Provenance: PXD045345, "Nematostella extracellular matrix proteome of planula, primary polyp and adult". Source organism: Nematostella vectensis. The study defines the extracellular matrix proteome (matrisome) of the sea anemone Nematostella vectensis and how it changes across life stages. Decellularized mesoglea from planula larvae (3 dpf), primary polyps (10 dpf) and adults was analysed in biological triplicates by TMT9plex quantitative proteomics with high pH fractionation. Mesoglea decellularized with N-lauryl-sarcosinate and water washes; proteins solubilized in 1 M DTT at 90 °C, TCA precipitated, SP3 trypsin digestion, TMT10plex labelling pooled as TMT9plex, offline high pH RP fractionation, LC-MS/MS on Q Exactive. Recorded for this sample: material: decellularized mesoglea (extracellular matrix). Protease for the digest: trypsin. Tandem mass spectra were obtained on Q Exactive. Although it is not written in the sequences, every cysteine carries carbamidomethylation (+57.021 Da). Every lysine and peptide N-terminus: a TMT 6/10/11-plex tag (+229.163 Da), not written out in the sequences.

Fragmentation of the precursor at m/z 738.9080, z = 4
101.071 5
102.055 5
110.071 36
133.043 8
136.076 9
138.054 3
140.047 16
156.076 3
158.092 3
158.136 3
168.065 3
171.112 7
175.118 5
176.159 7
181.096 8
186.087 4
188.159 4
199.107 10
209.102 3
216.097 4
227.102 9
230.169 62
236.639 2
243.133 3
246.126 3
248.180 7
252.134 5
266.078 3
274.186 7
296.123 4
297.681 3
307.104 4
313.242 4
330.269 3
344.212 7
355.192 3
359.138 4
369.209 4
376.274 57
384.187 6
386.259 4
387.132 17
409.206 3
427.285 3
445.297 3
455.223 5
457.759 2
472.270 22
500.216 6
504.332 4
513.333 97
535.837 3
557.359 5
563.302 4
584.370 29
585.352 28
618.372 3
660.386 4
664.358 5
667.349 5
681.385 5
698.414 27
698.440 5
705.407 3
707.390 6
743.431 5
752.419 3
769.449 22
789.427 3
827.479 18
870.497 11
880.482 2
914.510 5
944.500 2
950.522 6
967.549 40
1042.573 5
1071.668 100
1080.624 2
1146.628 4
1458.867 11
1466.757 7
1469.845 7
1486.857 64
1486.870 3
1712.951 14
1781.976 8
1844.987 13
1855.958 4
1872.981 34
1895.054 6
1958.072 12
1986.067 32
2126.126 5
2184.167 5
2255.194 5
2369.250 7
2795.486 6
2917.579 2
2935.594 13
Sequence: NQIIESQSKPECLPTANAHK
Confidence: confident
Molecular formula: C119[13C]12H217N32[15N]3O39S
Calculated mass: 2951.6107 Da
Error: -2.6 ppm
Matched intensity: 72%
Bonds covered: 17 of 19
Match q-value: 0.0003
Protein: Protein AKTIP homolog (v1g232160, A7RRG3)
Position in protein: 260-279
Species: Nematostella vectensis
Ions assigned:
376.27  y1
513.33  y2
584.37  y3
698.41  y4
769.45  y5
870.50  y6
967.55  y7
1080.62  y8
1466.76  y11
2126.13  y15
344.21  b1
472.27  b2
585.35  b3
698.44  b4
827.48  b5
914.51  b6
1042.57  b7
1486.86  b9
1712.95  b11
1872.98  b12
1986.07  b13
2184.17  b15
2255.19  b16
2369.25  b17
681.39  y4-NH3
752.42  y5-NH3
950.52  y7-NH3
1855.96  b12-NH3
557.36  a3
1458.87  a9
1844.99  a12
1958.07  a13
158.09  AN-CO internal
171.11  PT-CO internal
181.10  PT-H2O internal
186.09  AN internal
199.11  PT internal
209.10  AH internal
216.10  SQ internal
227.10  PE internal
243.13  IE internal
384.19  PTAN internal
387.13  PEC internal
427.29  SK-H2O internal
445.30  SK internal
455.22  PTANA internal
500.22  PECL internal
660.39  SQSK internal
101.07  imm. Q
102.06  imm. E
110.07  imm. H
133.04  imm. C(cam)
230.17  tag ion